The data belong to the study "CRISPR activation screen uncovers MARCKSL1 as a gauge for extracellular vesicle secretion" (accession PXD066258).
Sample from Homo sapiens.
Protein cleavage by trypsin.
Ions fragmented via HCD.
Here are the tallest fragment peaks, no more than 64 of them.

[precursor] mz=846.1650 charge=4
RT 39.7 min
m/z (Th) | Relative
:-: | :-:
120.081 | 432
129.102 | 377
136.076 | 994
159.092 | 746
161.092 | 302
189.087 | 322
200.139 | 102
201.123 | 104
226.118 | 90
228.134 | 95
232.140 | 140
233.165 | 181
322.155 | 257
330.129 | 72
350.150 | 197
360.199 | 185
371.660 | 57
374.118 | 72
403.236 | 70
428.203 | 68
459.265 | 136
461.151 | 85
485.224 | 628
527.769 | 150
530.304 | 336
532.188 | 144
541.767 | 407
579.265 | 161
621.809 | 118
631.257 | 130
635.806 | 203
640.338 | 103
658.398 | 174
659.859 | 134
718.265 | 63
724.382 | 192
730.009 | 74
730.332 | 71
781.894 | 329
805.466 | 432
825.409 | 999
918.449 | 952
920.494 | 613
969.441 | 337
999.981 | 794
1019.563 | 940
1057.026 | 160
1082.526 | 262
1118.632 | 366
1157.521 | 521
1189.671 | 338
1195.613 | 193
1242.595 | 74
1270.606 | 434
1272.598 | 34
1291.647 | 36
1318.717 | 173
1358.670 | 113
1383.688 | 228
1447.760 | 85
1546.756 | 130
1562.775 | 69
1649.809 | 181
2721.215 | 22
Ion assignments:
- y(2) +GR, 232.140
- y(3) +Q, 360.199
- y(4) +V, 459.265
- y(5) +A, 530.304
- y(6) +K, 658.398
- y(7) +F, 805.466
- y(7)++, 403.236
- y(8) +D, 920.494
- y(9) +V, 1019.563
- y(10) +V, 1118.632
- y(11) +A, 1189.671
- y(12) +E, 1318.717
- y(12)++, 659.859
- y(13) +E, 1447.760
- y(13)++, 724.382
- y(14) +D, 1562.775
- y(14)++, 781.894
- y(15) +S, 1649.809
- y(15)++, 825.409
- y(16)++ +W, 918.449
- y(17)++ +Y, 999.981
- b(2) +ST, 189.087
- b(11), 1157.521
- b(11)++, 579.265
- b(12) +L, 1270.606
- b(12)++, 635.806
- b(13) +L, 1383.688
- b(14) +Y, 1546.756
- a(2), 161.092
- int(KA), 200.139
- int(IN), 228.134
- int(YW-CO), 322.155
- int(EEA), 330.129
- int(YW), 350.150
- int(DEE), 374.118
- int(SDEE), 461.151
- immonium F, 120.081
- immonium Y, 136.076
- immonium W, 159.092
Candidate peptides:
  STPASYHADINLLYWSDEEAVVDFKAVQGR: 0.99
PTMs: none
Elemental formula: C152H225N39O49
Calculated monoisotopic mass: 3380.6313 Da
Bond coverage: 19 of 29
Neutral mass: 3380.631 Da
Order not fixed by the main ion series: S1-T2, P3-N11, G29-R30